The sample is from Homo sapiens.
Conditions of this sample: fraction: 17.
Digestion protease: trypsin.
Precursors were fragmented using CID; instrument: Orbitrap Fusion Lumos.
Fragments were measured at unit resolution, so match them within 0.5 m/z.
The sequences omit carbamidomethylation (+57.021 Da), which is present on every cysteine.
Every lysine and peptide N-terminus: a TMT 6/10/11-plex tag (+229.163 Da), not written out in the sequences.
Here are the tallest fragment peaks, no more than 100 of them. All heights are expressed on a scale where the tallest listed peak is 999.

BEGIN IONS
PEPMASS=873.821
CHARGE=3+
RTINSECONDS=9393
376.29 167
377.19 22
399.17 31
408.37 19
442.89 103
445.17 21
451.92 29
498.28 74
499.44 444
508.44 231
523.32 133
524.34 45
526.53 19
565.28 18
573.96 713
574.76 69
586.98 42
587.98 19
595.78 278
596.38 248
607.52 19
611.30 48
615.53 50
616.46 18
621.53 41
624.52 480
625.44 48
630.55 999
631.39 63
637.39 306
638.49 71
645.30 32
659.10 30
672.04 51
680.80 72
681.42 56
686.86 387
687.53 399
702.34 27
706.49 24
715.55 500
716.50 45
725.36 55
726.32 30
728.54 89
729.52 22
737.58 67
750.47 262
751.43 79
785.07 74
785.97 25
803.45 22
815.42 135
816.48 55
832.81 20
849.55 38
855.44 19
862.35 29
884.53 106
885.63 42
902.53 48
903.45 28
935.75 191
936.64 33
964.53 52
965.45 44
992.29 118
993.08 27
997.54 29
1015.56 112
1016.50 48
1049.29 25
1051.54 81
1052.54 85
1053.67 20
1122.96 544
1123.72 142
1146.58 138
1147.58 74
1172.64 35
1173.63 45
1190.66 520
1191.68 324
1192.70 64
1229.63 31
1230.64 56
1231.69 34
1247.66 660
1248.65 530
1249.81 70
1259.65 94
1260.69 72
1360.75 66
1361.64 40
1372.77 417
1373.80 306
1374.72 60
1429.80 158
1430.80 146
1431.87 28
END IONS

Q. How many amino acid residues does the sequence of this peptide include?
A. Residue count: 20.

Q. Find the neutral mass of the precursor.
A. Take the m/z, subtract 1.00728, multiply what remains by 3, and you get 2618.441 Da.

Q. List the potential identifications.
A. ATNEGLSLMLIGPEDVINFK (confident, 99%)

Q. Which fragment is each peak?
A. 376.29 y1 | 523.32 y2 | 637.39 y3 | 750.47 y4 | 849.55 y5 | 964.53 y6 | 1190.66 y8 | 595.78 y8 2+ | 1247.66 y9 | 624.52 y9 2+ | 1360.75 y10 | 737.58 y11 2+ | 1052.54 y17 2+ | 645.30 b4 | 702.34 b5 | 815.42 b6 | 902.53 b7 | 1015.56 b8 | 508.44 b8 2+ | 1146.58 b9 | 573.96 b9 2+ | 1259.65 b10 | 630.55 b10 2+ | 1372.77 b11 | 686.86 b11 2+ | 1429.80 b12 | 715.55 b12 2+ | 935.75 b16 2+ | 992.29 b17 2+ | 1122.96 b19 2+ | 1172.64 y8-H2O | 1173.63 y8-NH3 | 1229.63 y9-H2O | 1230.64 y9-NH3 | 728.54 y11-H2O 2+ | 498.28 b3-H2O | 884.53 b7-H2O | 997.54 b8-H2O | 377.19 y1 M+1 | 524.34 y2 M+1 | 638.49 y3 M+1 | 751.43 y4 M+1 | 816.48 b6 M+1 | 885.63 b7-H2O M+1 | 903.45 b7 M+1 | 1016.50 b8 M+1 | 1147.58 b9 M+1 | 1191.68 y8 M+1 | 1231.69 y9-NH3 M+1 | 1248.65 y9 M+1 | 1260.69 b10 M+1 | 1361.64 y10 M+1 | 1373.80 b11 M+1 | 1430.80 b12 M+1

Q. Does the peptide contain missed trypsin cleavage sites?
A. None were missed.

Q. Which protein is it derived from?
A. ATP-dependent RNA helicase DDX24 (DDX24, Q9GZR7), residues 681 to 700.

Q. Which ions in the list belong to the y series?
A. y1, y2, y3, y4, y5, y6, y8, y9, y10, y11 and y17.